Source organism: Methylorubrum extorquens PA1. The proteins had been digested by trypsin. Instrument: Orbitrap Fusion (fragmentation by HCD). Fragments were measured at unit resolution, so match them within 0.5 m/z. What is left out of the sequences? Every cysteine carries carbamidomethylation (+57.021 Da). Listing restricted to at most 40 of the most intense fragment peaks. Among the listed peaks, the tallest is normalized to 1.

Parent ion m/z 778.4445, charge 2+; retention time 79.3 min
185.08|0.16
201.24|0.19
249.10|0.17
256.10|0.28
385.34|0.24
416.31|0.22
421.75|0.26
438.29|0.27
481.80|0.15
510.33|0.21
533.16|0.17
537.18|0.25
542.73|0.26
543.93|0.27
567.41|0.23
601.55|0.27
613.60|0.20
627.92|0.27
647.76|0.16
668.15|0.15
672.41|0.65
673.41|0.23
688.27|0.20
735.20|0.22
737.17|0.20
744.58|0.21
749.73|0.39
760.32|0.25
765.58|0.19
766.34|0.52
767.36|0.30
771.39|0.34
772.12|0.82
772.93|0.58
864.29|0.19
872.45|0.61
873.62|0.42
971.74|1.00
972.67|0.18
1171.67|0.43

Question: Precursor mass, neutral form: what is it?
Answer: Mass (neutral) 1554.874 Da, computed as (m/z − 1.00728) × 2.

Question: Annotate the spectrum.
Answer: 416.31 y4, 601.55 y6, 672.41 y7, 771.39 y8, 872.45 y9, 971.74 y10, 1171.67 y12, 185.08 b2, 256.10 b3, 385.34 b4, 567.41 b6-H2O, 673.41 y7 13C, 873.62 y9 13C, 972.67 y10 13C

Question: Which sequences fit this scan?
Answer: ALAESIVTVANAAGLR
Est. probability: 0.99

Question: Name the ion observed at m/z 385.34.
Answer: The signal at m/z 385.34 is annotated b4: the first 4 residues (ALAE), charge 1+.

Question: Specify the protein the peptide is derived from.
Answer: Thymidine phosphorylase (deoA, A0AAX3W9F8), residues 216 to 231.